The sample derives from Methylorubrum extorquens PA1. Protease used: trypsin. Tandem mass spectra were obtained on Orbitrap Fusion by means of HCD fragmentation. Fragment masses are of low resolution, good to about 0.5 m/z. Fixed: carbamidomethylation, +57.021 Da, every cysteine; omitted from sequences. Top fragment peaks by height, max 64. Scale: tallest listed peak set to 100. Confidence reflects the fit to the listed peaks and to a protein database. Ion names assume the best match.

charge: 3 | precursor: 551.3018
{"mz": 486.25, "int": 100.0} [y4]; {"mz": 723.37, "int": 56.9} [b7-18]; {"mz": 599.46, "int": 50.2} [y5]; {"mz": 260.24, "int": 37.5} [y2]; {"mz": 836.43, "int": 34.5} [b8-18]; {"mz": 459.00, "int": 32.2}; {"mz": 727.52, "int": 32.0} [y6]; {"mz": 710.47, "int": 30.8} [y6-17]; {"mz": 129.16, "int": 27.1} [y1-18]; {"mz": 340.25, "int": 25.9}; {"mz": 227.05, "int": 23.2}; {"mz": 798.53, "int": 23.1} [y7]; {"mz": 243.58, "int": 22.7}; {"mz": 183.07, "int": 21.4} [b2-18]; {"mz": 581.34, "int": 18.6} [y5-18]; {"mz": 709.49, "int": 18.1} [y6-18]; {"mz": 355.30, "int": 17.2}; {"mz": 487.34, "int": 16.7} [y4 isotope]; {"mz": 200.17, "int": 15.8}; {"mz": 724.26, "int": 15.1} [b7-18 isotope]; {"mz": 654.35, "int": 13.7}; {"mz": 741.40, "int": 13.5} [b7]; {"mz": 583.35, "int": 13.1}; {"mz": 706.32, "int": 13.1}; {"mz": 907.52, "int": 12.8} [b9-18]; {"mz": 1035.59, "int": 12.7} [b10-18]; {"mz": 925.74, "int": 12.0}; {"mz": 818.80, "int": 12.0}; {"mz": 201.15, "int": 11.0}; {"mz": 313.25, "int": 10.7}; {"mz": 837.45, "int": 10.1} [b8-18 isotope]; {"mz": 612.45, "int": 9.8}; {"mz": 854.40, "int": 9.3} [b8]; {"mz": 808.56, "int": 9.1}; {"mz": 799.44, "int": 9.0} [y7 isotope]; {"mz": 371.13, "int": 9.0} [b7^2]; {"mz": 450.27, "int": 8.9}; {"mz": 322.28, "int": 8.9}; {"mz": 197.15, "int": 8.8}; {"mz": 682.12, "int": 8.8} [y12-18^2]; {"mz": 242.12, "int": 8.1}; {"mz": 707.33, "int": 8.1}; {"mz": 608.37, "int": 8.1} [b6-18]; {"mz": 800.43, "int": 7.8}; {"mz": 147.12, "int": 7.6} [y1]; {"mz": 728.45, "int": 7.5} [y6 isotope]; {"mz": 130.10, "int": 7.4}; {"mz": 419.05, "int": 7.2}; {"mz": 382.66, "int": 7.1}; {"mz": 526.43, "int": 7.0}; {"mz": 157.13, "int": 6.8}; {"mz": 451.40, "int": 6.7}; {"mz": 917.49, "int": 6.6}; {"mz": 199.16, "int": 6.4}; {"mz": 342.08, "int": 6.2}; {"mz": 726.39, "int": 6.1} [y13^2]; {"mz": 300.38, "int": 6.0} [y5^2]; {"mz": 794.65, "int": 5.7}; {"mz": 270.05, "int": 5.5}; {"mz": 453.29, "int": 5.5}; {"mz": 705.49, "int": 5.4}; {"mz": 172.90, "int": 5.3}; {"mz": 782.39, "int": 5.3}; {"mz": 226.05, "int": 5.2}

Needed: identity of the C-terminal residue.
It is lysine (K).

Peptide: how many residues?
15 amino acid residues.

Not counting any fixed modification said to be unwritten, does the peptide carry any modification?
No, there is none to report.

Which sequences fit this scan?
#1 EAAKPEDLAQLPEIK: very strong